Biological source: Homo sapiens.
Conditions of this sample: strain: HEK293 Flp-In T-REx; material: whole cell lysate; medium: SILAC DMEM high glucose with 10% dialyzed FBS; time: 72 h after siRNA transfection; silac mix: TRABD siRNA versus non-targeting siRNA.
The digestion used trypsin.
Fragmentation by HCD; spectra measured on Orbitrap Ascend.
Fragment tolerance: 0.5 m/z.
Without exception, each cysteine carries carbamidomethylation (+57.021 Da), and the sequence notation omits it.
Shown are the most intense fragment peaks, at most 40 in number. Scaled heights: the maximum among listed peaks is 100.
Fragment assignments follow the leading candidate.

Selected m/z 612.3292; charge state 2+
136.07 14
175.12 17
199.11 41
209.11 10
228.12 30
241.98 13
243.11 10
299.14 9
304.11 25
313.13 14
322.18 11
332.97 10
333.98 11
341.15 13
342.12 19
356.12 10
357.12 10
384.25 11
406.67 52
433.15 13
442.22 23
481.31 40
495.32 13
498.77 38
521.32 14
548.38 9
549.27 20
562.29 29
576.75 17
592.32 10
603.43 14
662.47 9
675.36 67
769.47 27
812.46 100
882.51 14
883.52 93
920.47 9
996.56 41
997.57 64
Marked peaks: 384.25 [y3] | 481.31 [y4] | 769.47 [y6] | 882.51 [y7] | 997.57 [y8] | 342.12 [b3] | 592.32 [y5-17] | 209.11 [b2-18] | 199.11 [a2] | 603.43 [precursor-18^2]
Best hit: LIDLCQPTQK[Label:13C(6)15N(2)], probability 0.99
Elemental formula: C46[13C]6H90N12[15N]2O17S
Calculated monoisotopic mass: 1222.6471 Da
Mass error: -2.7 ppm
Share of listed intensity explained: 25%
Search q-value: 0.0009
From protein: Structural maintenance of chromosomes protein 1A (SMC1A, Q14683)
Location: 519-528
Observed mass: 1222.644 Da